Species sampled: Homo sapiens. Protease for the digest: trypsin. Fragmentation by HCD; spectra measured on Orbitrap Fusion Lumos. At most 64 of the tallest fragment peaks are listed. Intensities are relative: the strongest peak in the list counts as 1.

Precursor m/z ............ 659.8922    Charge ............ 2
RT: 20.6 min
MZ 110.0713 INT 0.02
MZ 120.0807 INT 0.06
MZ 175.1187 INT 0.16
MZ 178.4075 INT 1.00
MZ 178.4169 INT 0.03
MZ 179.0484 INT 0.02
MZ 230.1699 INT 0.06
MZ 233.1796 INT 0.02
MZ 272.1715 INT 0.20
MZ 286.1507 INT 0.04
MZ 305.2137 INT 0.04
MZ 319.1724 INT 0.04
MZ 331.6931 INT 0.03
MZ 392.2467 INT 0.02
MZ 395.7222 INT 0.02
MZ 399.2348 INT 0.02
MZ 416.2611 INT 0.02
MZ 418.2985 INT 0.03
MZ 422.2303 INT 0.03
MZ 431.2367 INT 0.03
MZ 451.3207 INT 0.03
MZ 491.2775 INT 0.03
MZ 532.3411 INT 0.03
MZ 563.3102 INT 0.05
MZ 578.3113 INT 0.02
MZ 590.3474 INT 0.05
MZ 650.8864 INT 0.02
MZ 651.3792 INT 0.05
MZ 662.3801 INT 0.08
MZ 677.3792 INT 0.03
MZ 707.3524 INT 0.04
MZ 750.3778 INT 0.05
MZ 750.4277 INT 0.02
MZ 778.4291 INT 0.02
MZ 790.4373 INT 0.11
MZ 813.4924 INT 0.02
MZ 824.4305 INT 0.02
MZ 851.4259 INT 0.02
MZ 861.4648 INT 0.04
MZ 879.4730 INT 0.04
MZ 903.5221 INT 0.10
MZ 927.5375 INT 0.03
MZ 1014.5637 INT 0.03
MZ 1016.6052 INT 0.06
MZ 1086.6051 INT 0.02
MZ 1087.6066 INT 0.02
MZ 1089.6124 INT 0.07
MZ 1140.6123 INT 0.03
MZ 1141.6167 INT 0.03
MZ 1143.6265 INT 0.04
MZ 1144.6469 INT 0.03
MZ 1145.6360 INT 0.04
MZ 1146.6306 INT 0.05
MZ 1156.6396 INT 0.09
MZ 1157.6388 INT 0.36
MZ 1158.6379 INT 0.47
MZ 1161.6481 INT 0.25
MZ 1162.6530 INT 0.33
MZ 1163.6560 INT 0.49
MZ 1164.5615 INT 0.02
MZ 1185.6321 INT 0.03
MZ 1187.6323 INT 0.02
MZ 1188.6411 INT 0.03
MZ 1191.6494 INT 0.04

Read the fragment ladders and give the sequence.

The neutral mass is 1317.770 Da for the 2+ precursor at m/z 659.8922.

The y series is read from the C-terminus and starts from water plus a proton (19.018):
y1 175.1187: +156.1009 = R
y3 416.2611: +241.1424 = tentatively L/I + Q, order unknown
y? 813.4924: +397.2313 = unidentified residues
y? 927.5375: +114.0451 = N
Delta (MH+ - last y): 391.24 = S with the terminal +304.21

b ladder (N-terminus first), start = proton (1.007):
b1 392.2467: +391.2394 = S with the terminal +304.21
b3 563.3102: +171.0635 = tentatively G + N, order unknown
b4 662.3801: +99.0699 = V
b5 790.4373: +128.0572 = Q
b6 903.5221: +113.0848 = L/I
b7 1016.6052: +113.0831 = L/I
From the final b ion to the whole peptide (MH+ minus water): 284.16 = tentatively Q + R, order unknown

Joining the ladders at b 563.3102 and y 813.4924: 57.02 = G
Joining the ladders at b 1016.6052 and y 175.1187: 128.06 = Q

This spectrum was matched to [+304.2071]-SNGVQLLQR, which has a computed mass of 1317.769 Da. The ladders do not distinguish L from I.

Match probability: 0.99
Fragment annotation: 175.1187 is y1 | 286.1507 is y2-NH3 | 305.2137 is tag ion | 392.2467 is b1 | 399.2348 is y3-NH3 | 416.2611 is y3 | 563.3102 is b3 | 650.8864 is precursor-H2O(2+) | 651.3792 is precursor-NH3(2+) | 662.3801 is b4 | 790.4373 is b5 | 813.4924 is y7 | 903.5221 is b6 | 927.5375 is y8 | 1016.6052 is b7